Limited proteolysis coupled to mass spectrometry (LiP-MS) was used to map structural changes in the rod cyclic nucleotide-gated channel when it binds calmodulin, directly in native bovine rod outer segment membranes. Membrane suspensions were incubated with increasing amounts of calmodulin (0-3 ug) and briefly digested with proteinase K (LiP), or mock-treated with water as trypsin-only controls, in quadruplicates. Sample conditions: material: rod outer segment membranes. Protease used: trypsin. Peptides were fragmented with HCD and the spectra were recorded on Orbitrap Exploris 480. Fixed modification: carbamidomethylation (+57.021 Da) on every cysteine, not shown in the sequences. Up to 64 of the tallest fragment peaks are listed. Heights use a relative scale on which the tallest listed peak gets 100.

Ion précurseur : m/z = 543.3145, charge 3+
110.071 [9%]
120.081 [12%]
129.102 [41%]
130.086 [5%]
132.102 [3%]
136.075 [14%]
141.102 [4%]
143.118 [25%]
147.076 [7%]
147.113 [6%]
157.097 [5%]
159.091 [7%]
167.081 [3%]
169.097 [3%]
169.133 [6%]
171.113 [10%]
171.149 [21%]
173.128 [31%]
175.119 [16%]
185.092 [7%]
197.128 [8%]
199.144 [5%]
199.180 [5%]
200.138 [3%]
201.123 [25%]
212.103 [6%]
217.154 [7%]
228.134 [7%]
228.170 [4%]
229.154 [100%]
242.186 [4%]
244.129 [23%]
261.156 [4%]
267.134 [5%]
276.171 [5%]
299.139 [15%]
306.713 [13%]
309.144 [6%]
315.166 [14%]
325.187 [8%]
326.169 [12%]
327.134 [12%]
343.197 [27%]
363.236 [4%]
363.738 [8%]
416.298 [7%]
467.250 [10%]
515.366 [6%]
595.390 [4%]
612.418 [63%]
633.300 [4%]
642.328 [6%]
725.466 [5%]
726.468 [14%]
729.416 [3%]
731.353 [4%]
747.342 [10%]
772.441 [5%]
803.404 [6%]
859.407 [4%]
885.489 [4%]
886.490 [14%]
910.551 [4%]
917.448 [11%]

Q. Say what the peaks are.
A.
immonium F 120.081
a2 143.118
b2 171.113
y1 175.119
y3-NH3++ 200.138
y5++ 306.713
y3 416.298
y4 515.366
y5-NH3 595.390
y5 612.418
y13++ 729.416
b8 803.404
b9 917.448

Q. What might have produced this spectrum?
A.
1) AVFKGGQDNVPVLKR, 99%

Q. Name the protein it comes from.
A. Sodium/potassium-transporting ATPase subunit alpha (ATP1A3, F1MR06), residues 435 to 449.

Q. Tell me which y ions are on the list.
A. y1, y3, y4, y5 and y13.

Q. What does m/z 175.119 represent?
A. That peak, m/z 175.119, is y1: the last residue (R), charge 1+.

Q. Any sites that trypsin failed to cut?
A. 2, after K4 and K14.